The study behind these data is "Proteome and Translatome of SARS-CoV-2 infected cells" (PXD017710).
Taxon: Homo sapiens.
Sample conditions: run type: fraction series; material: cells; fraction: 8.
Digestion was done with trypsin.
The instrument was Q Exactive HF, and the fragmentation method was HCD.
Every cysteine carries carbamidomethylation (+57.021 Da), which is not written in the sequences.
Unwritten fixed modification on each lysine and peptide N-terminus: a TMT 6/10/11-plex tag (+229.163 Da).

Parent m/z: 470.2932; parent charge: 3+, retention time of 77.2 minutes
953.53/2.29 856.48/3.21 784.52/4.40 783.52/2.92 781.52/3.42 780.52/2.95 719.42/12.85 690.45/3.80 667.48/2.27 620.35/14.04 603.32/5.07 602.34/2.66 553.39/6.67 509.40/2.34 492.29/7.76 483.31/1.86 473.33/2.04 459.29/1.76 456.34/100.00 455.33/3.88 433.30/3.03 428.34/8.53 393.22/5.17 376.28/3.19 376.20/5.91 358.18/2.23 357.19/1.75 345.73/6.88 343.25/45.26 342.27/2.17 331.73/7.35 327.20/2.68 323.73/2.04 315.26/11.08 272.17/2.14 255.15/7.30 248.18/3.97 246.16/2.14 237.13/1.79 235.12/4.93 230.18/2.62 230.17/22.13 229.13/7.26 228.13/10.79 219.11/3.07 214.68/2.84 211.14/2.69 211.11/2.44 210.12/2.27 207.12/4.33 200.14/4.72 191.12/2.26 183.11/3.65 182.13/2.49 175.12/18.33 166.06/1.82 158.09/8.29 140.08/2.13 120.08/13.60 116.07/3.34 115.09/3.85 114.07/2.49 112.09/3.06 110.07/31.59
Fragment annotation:
110.07 → Imm-H
112.09 → Imm-R-NH3
120.08 → Imm-F
158.09 → y1-NH3
175.12 → y1
191.12 → internal FA-CO
200.14 → internal VQ-CO
207.12 → internal PH-CO
211.14 → internal IP
219.11 → internal FA
228.13 → internal VQ
229.13 → y2-NH3
230.17 → intact tag
235.12 → internal PH
237.13 → internal HV
246.16 → y2
315.26 → a1
327.20 → internal VQV
343.25 → b1
345.73 → b4(2+)
376.20 → y3-NH3
393.22 → y3
428.34 → a2
456.34 → b2
459.29 → b6(2+)
492.29 → y4
553.39 → b3
603.32 → y5-NH3
620.35 → y5
690.45 → b4
719.42 → y6
856.48 → y7
953.53 → y8
Sequence: LIPHVQVFAR - 99%
PTMs: only the fixed ones; Calculated monoisotopic mass: 1407.8553 Da; Mass error: +1.7 ppm; Intensity explained: 80%; Bonds covered: 9 of 9; Protein: Endoplasmic reticulum transmembrane helix translocase (ATP13A1, Q9HD20); Taxon: Homo sapiens; Order taken from the database: none